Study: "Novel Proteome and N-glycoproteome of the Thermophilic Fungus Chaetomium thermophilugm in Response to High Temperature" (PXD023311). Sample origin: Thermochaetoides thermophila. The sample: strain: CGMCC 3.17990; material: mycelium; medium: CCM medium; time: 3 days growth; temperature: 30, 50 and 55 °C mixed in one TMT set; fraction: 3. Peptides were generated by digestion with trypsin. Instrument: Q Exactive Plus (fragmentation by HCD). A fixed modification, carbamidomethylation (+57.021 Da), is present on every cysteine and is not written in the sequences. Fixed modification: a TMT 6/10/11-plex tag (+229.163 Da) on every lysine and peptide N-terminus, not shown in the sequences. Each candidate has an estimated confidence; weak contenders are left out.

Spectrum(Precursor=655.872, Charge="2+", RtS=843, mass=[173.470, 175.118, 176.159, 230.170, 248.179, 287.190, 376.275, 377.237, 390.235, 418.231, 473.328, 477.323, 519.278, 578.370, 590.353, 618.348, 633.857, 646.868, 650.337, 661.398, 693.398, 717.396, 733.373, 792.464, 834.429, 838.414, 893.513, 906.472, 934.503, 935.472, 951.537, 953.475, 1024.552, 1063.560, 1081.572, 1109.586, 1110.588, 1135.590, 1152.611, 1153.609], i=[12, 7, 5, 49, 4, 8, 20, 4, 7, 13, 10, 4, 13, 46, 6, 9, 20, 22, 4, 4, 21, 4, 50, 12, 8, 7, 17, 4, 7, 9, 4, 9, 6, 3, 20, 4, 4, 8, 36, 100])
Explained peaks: 376.275 -> y1, 477.323 -> y2, 578.370 -> y3, 693.398 -> y4, 792.464 -> y5, 893.513 -> y6, 1024.552 -> y7, 287.190 -> b1, 418.231 -> b2, 519.278 -> b3, 618.348 -> b4, 733.373 -> b5, 834.429 -> b6, 935.472 -> b7, 390.235 -> a2, 590.353 -> a4, 646.868 -> prec-H2O 2+, 230.170 -> tag ion
Best candidate: GMTVDTTK (high, 99%)
PTMs: only the fixed ones
Theoretical neutral mass: 1309.7317 Da
Share of listed intensity explained: 53%
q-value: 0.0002
Measured neutral mass: 1309.729 Da
Residues whose order the peaks leave open: none